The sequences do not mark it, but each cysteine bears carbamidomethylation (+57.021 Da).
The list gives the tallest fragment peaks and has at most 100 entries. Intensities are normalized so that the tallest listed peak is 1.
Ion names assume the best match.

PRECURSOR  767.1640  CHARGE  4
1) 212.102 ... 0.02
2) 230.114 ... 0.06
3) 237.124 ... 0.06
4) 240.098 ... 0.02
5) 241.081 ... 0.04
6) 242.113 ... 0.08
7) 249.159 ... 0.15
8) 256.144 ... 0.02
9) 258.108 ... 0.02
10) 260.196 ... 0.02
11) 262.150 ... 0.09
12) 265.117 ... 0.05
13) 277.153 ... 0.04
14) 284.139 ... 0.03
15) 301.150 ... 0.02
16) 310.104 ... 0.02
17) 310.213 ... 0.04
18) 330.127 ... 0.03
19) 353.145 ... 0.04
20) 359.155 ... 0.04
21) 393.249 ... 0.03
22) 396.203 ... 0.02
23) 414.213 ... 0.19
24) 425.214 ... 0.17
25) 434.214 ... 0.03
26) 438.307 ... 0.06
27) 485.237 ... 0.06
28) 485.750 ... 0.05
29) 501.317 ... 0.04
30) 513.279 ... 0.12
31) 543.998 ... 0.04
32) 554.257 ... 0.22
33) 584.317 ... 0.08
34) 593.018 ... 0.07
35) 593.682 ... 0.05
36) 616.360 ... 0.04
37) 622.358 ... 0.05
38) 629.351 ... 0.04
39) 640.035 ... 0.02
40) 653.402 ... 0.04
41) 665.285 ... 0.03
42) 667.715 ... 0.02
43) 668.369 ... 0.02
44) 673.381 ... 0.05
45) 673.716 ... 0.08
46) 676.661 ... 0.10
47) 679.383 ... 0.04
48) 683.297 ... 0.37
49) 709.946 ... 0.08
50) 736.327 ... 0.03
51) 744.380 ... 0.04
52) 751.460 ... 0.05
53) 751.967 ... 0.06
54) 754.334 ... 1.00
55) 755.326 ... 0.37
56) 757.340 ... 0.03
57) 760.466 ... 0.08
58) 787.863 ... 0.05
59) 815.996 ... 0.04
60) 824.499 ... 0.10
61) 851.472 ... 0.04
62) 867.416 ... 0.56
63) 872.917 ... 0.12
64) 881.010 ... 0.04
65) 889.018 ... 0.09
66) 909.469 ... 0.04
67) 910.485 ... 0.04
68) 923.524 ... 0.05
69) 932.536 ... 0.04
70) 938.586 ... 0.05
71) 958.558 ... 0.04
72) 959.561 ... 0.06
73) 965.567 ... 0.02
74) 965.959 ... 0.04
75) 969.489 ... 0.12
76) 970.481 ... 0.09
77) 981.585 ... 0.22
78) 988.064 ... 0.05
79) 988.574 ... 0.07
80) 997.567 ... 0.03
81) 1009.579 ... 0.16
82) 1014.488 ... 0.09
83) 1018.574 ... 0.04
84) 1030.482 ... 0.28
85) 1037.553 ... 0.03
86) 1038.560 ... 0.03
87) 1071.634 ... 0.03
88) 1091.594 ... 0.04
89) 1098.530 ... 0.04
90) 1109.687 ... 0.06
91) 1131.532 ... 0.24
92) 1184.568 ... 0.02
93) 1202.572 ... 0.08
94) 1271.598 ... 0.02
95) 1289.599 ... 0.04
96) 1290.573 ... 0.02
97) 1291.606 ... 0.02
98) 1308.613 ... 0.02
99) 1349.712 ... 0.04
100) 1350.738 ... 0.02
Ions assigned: 262.150 y2 +SR | 425.214 y3 +Y | 554.257 y4 +E | 683.297 y5 +E | 754.334 y6 +A | 867.416 y7 +I | 434.214 y7++ | 1030.482 y8 +Y | 1131.532 y9 +T | 1202.572 y10 +A | 1289.599 y11 +S | 277.153 b2 +YI | 414.213 b3 +H | 513.279 b4 +V | 584.317 b5 +A | 981.585 b8 +K(carb)II | 1109.687 b9 +K | 653.402 b11++ +PV | 709.946 b12++ +L | 760.466 b13++ +T | 824.499 b14++ +Q | 889.018 b15++ +E | 593.018 b15+++ | 932.536 b16++ +S | 1018.574 b18++ +AT | 679.383 b18+++ | 665.285 y5-H2O | 736.327 y6-H2O | 1184.568 y10-H2O | 1271.598 y11-H2O | 396.203 b3-H2O | 851.472 b7-NH3 | 751.460 b13-H2O++ | 923.524 b16-H2O++ | 1009.579 b18-H2O++ | 1091.594 b19-NH3++ | 249.159 a2 | 212.102 TQ-H2O internal | 230.114 TQ internal | 237.124 TY-CO internal | 240.098 QE-H2O internal | 258.108 QE internal | 265.117 TY internal | 310.213 PVL internal | 330.127 AEE internal | 359.155 TQE internal | 438.307 IKPV internal | 751.967 b13-H2O++ M+1
Peptide: YIHVAK(carb)IIKPVLTQESATYIAEEYSR, fair, 80% / YIHVAKIIK(carb)PVLTQESATYIAEEYSR, speculative, 20%
Source protein: DNA replication licensing factor MCM3 (MCM3, P25205)
Protein positions: 571-596
Species: Homo sapiens
Neutral mass: 3064.627 Da

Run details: Source organism: Homo sapiens. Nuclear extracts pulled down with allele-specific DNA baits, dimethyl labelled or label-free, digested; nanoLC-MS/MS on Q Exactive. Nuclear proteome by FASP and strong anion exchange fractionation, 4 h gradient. Sample details: strain: LoVo. Peptides were produced with trypsin as the protease. Peptides were fragmented with HCD.